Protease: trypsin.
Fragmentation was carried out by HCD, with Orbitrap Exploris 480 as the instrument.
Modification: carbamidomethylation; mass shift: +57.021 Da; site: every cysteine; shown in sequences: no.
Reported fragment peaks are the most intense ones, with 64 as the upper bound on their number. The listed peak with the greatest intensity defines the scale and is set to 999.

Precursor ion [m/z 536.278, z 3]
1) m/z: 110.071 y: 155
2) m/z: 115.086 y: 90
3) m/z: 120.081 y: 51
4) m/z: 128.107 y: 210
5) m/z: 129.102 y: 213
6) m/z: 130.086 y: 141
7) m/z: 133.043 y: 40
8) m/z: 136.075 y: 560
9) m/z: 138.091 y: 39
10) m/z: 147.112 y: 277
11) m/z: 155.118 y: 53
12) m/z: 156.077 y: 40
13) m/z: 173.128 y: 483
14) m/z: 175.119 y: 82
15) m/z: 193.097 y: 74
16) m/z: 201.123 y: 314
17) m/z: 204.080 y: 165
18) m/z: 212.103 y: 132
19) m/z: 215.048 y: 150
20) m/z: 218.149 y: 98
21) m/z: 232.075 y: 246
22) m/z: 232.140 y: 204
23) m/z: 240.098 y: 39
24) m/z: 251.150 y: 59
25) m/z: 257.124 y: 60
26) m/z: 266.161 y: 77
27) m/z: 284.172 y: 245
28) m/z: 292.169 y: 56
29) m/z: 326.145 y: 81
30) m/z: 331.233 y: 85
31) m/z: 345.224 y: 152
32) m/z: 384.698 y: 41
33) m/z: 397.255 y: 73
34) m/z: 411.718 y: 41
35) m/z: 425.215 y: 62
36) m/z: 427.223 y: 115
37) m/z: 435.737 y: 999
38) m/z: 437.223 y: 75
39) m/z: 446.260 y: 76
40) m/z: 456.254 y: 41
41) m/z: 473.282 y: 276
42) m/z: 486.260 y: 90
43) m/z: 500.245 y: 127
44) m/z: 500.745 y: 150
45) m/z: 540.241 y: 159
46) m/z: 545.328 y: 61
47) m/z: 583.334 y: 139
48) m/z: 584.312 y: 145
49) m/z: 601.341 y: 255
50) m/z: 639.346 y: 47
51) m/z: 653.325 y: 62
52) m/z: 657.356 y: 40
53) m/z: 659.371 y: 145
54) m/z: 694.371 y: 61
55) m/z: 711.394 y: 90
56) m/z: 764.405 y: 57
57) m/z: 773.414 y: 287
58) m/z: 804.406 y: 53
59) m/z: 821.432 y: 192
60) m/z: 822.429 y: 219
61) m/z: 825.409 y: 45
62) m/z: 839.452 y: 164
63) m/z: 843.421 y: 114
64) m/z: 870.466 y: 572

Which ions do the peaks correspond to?
Y immonium: 136.08
y1+: 175.12
y2+: 232.14
y3+: 345.22
b7-H2O++: 384.70
y4-NH3+: 456.25
y4+: 473.28
y5-NH3+: 584.31
y5+: 601.34
b6-H2O+: 639.35
b6+: 657.36
y6+: 764.41
y7-NH3+: 804.41
y7+: 821.43
b8-H2O+: 825.41
b8+: 843.42

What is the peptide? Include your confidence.
KEQLGTEGYQQIGR
Reliability: near certain, 99%
Lower-ranked matches: none
Apparently also in the isolation window: VTPNNVDIAK [z=2] - y1+ 147.11, b2+ 201.12, y2+ 218.15, y3+ 331.23, y4+ 446.26, y5+ 545.33, y6+ 659.37, y7+ 773.41, y8+ 870.47